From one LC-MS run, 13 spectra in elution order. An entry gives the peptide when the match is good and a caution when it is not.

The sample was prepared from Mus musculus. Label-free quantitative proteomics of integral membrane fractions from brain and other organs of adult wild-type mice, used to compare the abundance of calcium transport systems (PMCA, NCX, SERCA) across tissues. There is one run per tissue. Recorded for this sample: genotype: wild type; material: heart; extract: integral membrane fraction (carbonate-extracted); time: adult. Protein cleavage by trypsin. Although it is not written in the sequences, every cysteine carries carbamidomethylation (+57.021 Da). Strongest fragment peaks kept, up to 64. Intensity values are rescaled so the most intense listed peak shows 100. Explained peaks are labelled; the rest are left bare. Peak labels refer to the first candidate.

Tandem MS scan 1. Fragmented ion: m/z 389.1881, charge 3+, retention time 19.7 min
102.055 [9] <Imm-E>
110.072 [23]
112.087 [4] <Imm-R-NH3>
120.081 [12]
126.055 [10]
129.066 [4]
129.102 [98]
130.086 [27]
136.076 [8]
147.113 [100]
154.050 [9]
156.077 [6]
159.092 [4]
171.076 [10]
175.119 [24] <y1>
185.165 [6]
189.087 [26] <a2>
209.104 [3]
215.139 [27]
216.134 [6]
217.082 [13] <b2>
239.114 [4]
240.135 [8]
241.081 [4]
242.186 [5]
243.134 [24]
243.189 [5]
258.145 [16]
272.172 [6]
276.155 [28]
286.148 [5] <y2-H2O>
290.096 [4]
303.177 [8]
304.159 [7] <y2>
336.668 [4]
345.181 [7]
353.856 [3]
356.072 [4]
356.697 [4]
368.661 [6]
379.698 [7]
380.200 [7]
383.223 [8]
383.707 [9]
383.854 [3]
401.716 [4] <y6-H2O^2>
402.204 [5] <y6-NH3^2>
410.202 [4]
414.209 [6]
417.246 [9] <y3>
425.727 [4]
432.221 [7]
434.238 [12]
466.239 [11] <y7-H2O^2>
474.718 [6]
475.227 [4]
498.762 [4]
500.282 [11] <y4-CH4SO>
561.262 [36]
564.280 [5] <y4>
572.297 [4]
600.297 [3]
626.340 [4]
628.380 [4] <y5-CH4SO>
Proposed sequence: SEEQKM[Oxidation]IER
Posterior probability: 65%
Other possibilities: -
Precursor neutral mass: 1164.542 Da

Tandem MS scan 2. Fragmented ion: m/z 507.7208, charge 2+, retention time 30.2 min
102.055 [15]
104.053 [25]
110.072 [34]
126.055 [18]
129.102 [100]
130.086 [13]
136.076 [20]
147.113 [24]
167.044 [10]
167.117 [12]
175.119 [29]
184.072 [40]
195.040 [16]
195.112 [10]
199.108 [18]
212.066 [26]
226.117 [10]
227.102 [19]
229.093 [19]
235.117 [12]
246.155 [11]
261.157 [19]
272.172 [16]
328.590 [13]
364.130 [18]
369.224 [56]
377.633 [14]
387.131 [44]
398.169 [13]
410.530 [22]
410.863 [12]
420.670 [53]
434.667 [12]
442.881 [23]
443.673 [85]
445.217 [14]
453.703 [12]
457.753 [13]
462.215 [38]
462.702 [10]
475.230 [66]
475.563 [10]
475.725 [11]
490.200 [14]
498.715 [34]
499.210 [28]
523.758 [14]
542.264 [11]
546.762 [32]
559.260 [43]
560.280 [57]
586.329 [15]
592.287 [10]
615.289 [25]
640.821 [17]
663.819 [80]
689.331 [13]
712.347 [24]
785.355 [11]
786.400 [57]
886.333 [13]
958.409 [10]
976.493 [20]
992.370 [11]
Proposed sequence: unassigned
Precursor neutral mass: 1013.427 Da

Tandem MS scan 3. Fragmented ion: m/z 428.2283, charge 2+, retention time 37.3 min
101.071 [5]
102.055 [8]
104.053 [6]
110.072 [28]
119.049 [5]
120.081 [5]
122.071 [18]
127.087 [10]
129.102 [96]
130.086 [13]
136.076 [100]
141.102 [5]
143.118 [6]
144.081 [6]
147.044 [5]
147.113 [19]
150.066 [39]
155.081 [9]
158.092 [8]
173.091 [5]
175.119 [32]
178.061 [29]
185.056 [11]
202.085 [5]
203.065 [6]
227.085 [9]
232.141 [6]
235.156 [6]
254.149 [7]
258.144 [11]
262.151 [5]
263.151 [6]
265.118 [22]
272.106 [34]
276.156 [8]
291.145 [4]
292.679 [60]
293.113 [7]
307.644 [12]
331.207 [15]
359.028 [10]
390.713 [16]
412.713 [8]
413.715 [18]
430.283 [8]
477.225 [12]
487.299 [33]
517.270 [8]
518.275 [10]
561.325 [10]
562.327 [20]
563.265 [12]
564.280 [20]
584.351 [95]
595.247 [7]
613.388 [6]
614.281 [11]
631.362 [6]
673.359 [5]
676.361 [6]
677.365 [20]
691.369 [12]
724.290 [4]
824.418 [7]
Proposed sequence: not identified
Precursor neutral mass: 854.442 Da

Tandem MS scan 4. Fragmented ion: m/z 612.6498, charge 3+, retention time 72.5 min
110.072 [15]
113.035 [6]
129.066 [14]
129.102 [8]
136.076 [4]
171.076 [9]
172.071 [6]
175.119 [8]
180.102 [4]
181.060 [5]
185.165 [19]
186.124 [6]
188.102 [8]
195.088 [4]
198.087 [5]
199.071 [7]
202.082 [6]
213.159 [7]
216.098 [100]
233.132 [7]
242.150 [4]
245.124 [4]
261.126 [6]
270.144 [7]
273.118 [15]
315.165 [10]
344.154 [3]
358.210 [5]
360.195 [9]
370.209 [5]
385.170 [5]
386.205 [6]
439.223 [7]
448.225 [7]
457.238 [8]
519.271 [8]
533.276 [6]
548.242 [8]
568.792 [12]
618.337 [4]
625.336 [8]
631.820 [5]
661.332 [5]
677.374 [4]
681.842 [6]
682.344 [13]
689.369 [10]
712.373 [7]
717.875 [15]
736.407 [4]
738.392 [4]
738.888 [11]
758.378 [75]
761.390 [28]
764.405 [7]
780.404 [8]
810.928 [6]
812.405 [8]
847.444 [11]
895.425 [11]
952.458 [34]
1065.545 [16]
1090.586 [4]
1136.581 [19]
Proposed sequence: no confident match
Precursor neutral mass: 1834.928 Da

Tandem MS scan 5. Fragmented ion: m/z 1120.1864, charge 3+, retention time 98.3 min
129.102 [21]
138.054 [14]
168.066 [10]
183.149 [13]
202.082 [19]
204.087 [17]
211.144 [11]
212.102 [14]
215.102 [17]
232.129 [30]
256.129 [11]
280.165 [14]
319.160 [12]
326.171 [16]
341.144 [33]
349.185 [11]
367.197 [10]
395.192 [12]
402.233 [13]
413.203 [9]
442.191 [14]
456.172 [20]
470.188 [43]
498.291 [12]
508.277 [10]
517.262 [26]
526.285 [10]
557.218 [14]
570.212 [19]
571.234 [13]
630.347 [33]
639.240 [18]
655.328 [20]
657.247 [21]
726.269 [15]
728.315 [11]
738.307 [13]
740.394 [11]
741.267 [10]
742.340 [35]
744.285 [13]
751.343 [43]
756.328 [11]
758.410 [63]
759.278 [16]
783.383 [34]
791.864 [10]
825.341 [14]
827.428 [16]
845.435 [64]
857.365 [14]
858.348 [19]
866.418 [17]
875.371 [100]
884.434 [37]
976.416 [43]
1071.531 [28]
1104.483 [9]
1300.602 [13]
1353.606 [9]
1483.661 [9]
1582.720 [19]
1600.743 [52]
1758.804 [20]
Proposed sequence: unidentified
Precursor neutral mass: 3357.537 Da

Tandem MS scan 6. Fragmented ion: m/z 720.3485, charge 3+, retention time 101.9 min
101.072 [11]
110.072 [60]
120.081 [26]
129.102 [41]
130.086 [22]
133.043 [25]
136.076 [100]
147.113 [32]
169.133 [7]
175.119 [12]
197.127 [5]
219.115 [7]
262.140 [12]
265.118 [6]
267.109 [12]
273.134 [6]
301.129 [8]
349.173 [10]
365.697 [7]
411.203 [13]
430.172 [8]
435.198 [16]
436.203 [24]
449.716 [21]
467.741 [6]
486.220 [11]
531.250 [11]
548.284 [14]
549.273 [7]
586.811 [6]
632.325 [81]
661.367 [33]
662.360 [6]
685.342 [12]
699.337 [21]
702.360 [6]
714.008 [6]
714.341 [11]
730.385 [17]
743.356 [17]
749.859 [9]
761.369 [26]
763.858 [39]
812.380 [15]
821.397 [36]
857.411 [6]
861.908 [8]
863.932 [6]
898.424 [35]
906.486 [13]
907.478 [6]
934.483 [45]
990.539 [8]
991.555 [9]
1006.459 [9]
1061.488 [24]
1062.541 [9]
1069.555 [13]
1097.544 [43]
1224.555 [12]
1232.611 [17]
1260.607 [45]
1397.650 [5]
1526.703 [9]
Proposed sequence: unidentified
Precursor neutral mass: 2158.024 Da

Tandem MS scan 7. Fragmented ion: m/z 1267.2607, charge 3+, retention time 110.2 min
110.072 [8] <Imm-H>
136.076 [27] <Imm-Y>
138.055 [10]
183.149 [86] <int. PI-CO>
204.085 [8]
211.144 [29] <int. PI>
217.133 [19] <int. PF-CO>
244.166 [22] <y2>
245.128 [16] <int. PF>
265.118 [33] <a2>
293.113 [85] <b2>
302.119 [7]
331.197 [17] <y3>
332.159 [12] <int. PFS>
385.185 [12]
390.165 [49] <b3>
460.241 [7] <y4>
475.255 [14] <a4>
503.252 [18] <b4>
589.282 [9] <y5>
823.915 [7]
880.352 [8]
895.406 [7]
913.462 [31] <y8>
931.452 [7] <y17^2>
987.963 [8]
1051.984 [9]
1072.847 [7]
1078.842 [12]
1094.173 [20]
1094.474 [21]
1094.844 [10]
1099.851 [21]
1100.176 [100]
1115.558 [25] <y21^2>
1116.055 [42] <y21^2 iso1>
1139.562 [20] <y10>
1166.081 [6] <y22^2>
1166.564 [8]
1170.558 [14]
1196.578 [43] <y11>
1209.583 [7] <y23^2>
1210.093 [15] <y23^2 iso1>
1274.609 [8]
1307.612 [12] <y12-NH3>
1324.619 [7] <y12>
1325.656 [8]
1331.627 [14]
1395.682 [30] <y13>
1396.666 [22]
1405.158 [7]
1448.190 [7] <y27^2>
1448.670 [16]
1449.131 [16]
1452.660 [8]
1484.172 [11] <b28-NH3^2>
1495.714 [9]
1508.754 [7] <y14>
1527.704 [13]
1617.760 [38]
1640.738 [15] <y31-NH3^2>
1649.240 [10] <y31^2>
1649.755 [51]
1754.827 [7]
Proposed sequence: YEPIPFSASM[Oxidation]NESTPTGITDHIAQGPEPNLEESPK
Posterior probability: 99%
Other possibilities: -
Mods: oxidation on M10
Formula: C165H251N41O60S
Calculated monoisotopic mass: 3798.7571 Da
Bond coverage: 18 of 34
Taxon: Mus musculus
Precursor neutral mass: 3798.760 Da

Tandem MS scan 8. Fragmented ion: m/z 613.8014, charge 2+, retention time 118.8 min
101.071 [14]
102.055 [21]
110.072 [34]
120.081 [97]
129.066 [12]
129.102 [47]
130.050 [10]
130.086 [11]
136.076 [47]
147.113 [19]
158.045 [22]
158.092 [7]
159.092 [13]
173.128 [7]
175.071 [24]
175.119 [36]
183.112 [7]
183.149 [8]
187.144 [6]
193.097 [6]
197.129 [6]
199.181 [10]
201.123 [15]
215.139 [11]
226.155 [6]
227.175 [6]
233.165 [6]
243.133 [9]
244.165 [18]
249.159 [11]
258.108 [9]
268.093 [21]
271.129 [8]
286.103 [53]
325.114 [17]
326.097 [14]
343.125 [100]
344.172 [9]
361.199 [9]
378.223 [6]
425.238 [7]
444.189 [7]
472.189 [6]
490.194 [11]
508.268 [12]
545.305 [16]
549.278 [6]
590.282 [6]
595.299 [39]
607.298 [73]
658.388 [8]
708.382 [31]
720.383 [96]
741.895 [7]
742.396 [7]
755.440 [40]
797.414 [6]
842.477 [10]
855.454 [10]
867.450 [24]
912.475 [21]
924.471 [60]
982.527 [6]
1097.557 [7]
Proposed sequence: no peptide assigned
Precursor neutral mass: 1225.588 Da

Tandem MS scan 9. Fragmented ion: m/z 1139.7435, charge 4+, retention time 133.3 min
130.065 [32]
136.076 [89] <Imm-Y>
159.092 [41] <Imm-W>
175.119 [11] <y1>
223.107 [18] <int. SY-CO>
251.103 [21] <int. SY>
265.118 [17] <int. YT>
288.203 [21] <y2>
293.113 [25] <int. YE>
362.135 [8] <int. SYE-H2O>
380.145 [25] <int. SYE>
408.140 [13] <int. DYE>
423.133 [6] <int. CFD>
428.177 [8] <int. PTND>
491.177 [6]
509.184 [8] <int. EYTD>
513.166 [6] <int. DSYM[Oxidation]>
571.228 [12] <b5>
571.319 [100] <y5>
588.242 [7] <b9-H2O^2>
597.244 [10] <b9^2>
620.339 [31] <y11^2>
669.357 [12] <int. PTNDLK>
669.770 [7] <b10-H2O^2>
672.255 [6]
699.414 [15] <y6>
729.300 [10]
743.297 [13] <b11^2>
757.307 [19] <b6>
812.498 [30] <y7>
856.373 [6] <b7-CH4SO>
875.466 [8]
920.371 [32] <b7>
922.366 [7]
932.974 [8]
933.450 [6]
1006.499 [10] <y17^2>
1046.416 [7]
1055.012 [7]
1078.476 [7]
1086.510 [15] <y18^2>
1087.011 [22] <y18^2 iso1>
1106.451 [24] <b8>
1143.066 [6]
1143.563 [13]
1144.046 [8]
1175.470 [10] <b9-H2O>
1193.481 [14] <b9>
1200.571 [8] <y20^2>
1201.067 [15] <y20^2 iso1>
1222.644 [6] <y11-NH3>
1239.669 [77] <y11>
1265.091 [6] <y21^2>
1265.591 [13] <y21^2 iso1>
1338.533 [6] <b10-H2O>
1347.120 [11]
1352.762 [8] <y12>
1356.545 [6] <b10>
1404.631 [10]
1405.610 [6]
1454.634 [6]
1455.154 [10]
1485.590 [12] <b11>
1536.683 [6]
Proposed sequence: TM[Oxidation]GHQWYWSYEYTDYEDLCFDSYM[Oxidation]IPTNDLKPGELR
Posterior probability: 99%
Other possibilities: -
Mods: oxidation on M2 and oxidation on M24
Formula: C205H283N47O66S3
Calculated monoisotopic mass: 4554.9395 Da
Bond coverage: 18 of 35
Precursor neutral mass: 4554.945 Da

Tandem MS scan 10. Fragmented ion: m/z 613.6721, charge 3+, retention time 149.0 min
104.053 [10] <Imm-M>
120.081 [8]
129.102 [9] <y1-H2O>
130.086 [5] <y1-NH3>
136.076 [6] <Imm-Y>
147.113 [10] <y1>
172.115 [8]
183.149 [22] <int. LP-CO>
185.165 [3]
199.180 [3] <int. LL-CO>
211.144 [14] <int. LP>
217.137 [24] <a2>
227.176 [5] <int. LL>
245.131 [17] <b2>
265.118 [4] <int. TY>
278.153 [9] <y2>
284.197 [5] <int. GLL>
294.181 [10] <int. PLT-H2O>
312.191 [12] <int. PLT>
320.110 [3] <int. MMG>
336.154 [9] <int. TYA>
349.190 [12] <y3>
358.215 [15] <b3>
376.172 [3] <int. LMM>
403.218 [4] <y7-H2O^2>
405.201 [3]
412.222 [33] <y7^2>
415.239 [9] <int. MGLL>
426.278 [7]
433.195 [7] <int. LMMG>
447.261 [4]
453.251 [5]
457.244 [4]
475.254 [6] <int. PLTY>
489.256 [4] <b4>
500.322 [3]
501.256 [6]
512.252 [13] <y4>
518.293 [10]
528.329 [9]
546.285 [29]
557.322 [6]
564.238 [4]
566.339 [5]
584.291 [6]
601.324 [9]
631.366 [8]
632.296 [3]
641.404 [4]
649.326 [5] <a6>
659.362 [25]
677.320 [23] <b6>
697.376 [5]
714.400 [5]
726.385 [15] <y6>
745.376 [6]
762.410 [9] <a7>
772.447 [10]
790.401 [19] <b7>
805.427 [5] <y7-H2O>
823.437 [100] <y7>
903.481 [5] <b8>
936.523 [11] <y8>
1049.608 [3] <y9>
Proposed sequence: MLLMMGLLLPLTYAMK
Posterior probability: 99%
Other possibilities: -
Mods: none
Formula: C85H147N17O19S4
Calculated monoisotopic mass: 1837.9942 Da
Bond coverage: 12 of 15
Taxon: Mus musculus
Precursor neutral mass: 1837.994 Da

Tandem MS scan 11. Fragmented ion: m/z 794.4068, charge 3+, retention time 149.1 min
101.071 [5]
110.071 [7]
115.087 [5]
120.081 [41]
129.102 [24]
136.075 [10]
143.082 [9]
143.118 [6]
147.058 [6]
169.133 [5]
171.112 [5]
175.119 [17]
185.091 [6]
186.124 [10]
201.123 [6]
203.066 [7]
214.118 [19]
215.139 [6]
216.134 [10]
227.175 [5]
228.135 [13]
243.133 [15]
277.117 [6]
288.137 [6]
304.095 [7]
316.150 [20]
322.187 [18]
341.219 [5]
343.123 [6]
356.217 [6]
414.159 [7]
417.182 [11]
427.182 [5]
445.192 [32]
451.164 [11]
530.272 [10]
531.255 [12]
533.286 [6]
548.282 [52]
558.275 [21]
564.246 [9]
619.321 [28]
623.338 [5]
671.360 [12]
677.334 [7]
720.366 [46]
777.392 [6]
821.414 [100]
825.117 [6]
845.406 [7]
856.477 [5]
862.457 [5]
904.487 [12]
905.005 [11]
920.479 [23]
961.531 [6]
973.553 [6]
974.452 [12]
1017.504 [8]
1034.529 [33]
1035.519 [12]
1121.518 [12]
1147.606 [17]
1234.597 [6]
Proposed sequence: not identified
Precursor neutral mass: 2380.199 Da

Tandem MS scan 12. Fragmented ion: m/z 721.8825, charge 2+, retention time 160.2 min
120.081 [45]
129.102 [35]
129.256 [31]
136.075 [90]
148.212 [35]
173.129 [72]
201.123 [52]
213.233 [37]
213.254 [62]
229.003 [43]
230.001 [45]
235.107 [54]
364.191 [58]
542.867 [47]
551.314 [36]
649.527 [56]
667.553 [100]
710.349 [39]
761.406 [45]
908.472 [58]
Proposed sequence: no reliable match
Precursor neutral mass: 1441.750 Da

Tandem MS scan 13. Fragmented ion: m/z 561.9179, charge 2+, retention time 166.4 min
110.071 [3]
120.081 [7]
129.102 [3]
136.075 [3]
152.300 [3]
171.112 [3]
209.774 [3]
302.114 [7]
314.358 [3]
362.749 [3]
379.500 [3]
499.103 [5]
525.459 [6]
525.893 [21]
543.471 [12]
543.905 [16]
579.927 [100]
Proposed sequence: none found
Precursor neutral mass: 1121.821 Da